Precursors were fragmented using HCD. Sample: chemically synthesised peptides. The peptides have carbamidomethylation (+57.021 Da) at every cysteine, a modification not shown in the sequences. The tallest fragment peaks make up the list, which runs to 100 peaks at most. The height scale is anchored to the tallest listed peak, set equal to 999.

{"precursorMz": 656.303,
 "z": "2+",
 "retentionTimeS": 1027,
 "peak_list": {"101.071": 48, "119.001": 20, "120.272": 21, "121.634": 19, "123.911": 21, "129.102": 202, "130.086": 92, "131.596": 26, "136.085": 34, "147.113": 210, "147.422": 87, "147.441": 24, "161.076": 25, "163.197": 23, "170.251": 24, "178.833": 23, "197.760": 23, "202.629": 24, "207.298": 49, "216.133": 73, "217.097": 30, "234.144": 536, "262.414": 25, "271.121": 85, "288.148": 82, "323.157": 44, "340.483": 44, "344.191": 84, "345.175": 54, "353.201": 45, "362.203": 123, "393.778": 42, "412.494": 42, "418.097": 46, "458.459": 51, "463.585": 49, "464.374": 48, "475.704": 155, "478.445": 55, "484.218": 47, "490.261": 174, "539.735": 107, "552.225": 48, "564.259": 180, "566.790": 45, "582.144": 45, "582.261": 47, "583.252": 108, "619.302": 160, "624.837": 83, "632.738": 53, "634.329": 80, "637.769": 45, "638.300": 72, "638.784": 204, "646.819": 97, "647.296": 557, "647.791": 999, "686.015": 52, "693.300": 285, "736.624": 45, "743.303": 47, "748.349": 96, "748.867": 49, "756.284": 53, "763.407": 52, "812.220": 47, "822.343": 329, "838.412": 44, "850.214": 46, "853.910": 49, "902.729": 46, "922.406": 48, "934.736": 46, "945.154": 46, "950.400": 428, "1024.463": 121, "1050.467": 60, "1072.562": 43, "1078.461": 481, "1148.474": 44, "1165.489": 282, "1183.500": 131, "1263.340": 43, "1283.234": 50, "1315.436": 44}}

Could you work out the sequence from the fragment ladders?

The neutral mass is 1310.591 Da for the 2+ precursor at m/z 656.303.

Beginning at water plus a proton (19.018), read the y ions from the C-terminus:
y1 147.113: +128.095 = K
y2 234.144: +87.031 = S
y3 362.203: +128.059 = Q
y4 490.261: +128.058 = Q
y5 619.302: +129.041 = E
y6 748.349: +129.047 = E
y8 1024.463: +276.114 = possibly E + F (order not shown)
Step from the last y ion to MH+: 287.14 = possibly M + R, or T + W (order not shown)

b ions in order from the N-terminus, measured from a proton (1.007):
b2 288.148: +287.141 = possibly M + R, or T + W (order not shown)
b4 564.259: +276.111 = possibly E + F (order not shown)
b5 693.300: +129.041 = E
b6 822.343: +129.043 = E
b7 950.400: +128.057 = Q
b8 1078.461: +128.061 = Q
b9 1165.489: +87.028 = S
MH+ - H2O - last b ion: 128.10 = K

These steps get as far as [287.141 Da][276.111 Da]EEQQSK, leaving the gaps open.

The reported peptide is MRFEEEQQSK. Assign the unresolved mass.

287.141 Da is MR, whose residues add up to 287.142.
276.111 Da is FE, whose residues add up to 276.111.
The peptide's calculated mass is 1310.593 Da.

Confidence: 0.99
Labelled peaks: 647.79 = prec-17(2+), 647.30 = prec-18(2+), 234.14 = y2, 1078.46 = b8, 950.40 = b7, 822.34 = b6, 693.30 = b5, 1165.49 = b9, 147.11 = y1, 129.10 = y1-18, 564.26 = b4, 490.26 = y4, 619.30 = y5, 475.70 = b7(2+), 362.20 = y3, 1024.46 = y8, 583.25 = b9(2+), 539.74 = b8(2+), 748.35 = y6, 130.09 = y1-17, 271.12 = b2-17, 344.19 = y3-18, 288.15 = b2, 216.13 = y2-18, 1050.47 = a8, 345.18 = y3-17, 101.07 = immonium Q, 922.41 = a7, 1148.47 = b9-17